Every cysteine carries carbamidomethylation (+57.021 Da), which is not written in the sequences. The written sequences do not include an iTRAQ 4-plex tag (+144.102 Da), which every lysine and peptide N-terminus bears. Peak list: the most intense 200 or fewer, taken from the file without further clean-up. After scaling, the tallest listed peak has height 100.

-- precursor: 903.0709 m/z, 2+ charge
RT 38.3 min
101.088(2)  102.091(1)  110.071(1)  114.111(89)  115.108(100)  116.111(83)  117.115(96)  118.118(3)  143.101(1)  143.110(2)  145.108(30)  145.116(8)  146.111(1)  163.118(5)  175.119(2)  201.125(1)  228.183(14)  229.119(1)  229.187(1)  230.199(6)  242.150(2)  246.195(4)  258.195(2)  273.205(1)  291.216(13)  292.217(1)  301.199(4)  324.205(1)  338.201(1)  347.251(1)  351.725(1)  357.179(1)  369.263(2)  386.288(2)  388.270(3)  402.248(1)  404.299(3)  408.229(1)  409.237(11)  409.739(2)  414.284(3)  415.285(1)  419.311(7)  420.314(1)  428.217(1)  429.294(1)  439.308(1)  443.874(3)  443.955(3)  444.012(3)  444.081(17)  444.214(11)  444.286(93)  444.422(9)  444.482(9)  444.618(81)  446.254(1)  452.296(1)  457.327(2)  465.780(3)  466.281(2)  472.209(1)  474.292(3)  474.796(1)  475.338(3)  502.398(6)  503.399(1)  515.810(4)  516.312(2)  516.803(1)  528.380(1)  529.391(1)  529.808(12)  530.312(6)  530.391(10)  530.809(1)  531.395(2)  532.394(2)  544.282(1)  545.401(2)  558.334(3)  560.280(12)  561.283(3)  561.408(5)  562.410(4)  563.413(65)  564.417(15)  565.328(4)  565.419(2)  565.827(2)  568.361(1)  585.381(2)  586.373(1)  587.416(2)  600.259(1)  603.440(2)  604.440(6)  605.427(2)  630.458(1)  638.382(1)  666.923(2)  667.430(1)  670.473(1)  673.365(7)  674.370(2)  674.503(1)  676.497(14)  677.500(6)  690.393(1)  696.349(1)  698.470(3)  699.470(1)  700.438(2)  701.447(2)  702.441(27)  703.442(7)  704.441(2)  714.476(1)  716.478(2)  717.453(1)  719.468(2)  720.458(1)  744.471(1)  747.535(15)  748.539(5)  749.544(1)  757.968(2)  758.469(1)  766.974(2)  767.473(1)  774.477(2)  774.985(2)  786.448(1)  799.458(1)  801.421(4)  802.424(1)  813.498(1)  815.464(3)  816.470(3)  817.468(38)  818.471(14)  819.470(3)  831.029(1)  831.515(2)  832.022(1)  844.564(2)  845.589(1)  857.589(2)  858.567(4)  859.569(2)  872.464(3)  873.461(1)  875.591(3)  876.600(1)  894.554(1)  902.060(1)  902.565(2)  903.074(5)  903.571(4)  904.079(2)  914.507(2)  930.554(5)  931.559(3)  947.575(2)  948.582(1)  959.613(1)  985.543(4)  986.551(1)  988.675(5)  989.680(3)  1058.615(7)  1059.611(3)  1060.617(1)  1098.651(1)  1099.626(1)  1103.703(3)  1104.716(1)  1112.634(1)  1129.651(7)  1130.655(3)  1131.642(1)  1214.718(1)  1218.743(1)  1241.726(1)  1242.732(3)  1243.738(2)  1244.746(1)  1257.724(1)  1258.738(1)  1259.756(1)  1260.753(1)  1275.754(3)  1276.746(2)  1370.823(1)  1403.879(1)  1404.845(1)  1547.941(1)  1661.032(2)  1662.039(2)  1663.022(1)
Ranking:
#1 LKGDDLQAIKK, 99%
PTMs: only the fixed ones
Monoisotopic mass: 1804.1269 Da
Matched intensity: 62%
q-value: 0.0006
Protein: Heterogeneous nuclear ribonucleoproteins C1/C2 (HNRNPC, P07910)
Taxon: Homo sapiens
Precursor neutral mass: 1804.127 Da
Interpreted peaks: 291.216 = y1; 563.413 = y2; 676.497 = y3; 747.535 = y4; 875.591 = y5; 988.675 = y6; 1103.703 = y7; 1218.743 = y8; 1275.754 = y9; 638.382 = y9^2; 1547.941 = y10; 774.477 = y10^2; 258.195 = b1; 530.391 = b2; 587.416 = b3; 702.441 = b4; 817.468 = b5; 409.237 = b5^2; 930.554 = b6; 465.780 = b6^2; 1058.615 = b7; 529.808 = b7^2; 1129.651 = b8; 565.328 = b8^2; 1242.732 = b9; 757.968 = b10^2; 273.205 = y1-H2O; 545.401 = y2-H2O; 858.567 = y5-NH3; 799.458 = b5-H2O; 230.199 = a1; 502.398 = a2; 894.554 = precursor-NH3^2; 903.074 = precursor^2; 357.179 = int. DLQ; 428.217 = int. DLQA; 457.327 = int. AIK; 472.209 = int. DDLQ; 560.280 = int. KGDD; 585.381 = int. QAIK; 114.111 = reporter; 115.108 = reporter; 116.111 = reporter; 117.115 = reporter; 118.118 = reporter+i; 292.217 = y1+i; 409.739 = b5^2+i; 466.281 = b6^2+i; 503.399 = a2+i; 530.312 = b7^2+i; 530.809 = b7^2+2i; 531.395 = b2+i; 561.283 = int. KGDD+i; 564.417 = y2+i; 565.419 = y2+2i; 565.827 = b8^2+i; 677.500 = y3+i; 703.442 = b4+i; 704.441 = b4+2i; 748.539 = y4+i; 749.544 = y4+2i; 758.469 = b10^2+i; 774.985 = y10^2+i; 818.471 = b5+i; 819.470 = b5+2i; 859.569 = y5-NH3+i; 876.600 = y5+i; 903.571 = precursor^2+i; 904.079 = precursor^2+2i; 931.559 = b6+i; 989.680 = y6+i; 1059.611 = b7+i; 1060.617 = b7+2i; 1104.716 = y7+i; 1130.655 = b8+i; 1243.738 = b9+i; 1244.746 = b9+2i

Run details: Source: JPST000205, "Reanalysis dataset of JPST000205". The sample under study is from Homo sapiens. Experimental condition: strain: HCT116; material: cells; health: colorectal cancer; itraq mix: metastatic clone (116, 117) vs non-metastatic parent clone (114, 115). The proteins had been digested by trypsin. The instrument used was LTQ Orbitrap Velos.